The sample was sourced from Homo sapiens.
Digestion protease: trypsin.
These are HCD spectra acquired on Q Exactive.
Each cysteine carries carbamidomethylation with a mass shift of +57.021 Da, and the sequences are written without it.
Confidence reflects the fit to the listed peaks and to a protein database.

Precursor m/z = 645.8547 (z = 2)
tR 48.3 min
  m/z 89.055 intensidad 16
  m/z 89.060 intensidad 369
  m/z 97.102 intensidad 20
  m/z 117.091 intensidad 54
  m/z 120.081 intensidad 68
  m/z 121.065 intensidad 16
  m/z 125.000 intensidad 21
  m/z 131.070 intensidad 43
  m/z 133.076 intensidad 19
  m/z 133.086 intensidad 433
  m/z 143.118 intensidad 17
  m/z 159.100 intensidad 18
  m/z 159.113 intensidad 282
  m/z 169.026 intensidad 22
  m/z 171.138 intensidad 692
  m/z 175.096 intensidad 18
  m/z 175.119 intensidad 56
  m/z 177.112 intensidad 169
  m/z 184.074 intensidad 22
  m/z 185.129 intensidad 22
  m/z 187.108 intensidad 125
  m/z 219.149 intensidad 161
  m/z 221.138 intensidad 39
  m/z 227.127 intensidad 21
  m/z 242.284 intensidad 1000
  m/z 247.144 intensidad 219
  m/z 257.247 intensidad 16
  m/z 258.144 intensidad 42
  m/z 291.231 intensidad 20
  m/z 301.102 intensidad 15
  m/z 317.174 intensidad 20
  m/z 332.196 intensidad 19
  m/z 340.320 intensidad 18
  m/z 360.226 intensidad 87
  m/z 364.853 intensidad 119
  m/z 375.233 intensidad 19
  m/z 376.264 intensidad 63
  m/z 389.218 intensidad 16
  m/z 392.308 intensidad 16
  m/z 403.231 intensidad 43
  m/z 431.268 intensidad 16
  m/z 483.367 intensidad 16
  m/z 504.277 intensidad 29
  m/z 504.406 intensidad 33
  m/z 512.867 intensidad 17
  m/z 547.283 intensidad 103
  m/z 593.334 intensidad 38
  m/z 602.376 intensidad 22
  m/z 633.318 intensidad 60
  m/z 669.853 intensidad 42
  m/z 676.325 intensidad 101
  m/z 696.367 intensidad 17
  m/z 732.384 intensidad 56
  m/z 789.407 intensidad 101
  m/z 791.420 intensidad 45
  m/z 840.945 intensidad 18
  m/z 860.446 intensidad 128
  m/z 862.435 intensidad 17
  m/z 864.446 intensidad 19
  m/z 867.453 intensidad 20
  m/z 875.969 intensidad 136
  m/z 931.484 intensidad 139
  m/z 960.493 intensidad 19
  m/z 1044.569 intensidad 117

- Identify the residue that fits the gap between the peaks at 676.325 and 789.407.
  The residue matching the gap of 113.082 is leucine or isoleucine (L/I), residue mass 113.084.

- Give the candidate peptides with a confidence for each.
  VFLAALEGSLDR
Assignment confidence: very strong

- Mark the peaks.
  {"120.081": "immonium F", "175.119": "y1", "219.149": "a2", "247.144": "b2", "332.196": "FLA internal", "360.226": "b3", "403.231": "y3", "431.268": "b4", "547.283": "y5", "676.325": "y6", "789.407": "y7", "860.446": "y8", "931.484": "y9", "1044.569": "y10"}
Likely also present: SVAVLEHQLVEVEETVR (3+), giving b2 187.108, b3 258.144, y3 375.233, y4 504.277, y5 633.318, y6 732.384, y8 960.493